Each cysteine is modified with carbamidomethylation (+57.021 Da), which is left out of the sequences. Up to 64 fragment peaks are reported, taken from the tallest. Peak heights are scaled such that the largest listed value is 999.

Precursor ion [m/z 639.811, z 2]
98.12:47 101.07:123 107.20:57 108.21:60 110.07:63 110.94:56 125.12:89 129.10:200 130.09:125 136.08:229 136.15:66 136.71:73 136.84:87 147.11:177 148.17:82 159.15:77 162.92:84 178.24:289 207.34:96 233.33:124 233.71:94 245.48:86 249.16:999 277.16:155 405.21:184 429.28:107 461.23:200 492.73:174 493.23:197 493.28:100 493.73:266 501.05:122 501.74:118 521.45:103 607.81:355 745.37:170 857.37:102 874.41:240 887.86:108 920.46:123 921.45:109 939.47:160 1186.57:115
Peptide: YIQEHDAM[Oxidation]KK (confidence 0.99)
PTMs: oxidation on M8; Explained intensity: 58%; Source protein: Alanine--tRNA ligase (alaS, A0AAD1BIR5); Neutral mass: 1277.607 Da
Fragment assignments:
imm. Q: 101.07
imm. H: 110.07
y1-18: 129.10
y1-17: 130.09
imm. Y: 136.08
y1: 147.11
a2: 249.16
b2: 277.16
b3: 405.21
y4-64: 429.28
y8-18^2+: 492.73
y8-17^2+: 493.23
y4: 493.28
y8^2+: 501.74
parent-64^2+: 607.81
y6: 745.37
b7: 857.37
y7: 874.41

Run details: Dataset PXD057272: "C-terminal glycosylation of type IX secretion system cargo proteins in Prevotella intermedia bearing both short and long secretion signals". Material from Prevotella intermedia ATCC 25611 = DSM 20706 was analysed. Sample details: strain: ATCC 25611; medium: brain-heart infusion and tryptic soy broth with hemin, vitamin K and cysteine; time: 24 h growth. Digestion was done with trypsin. Instrument used: Orbitrap Fusion Lumos.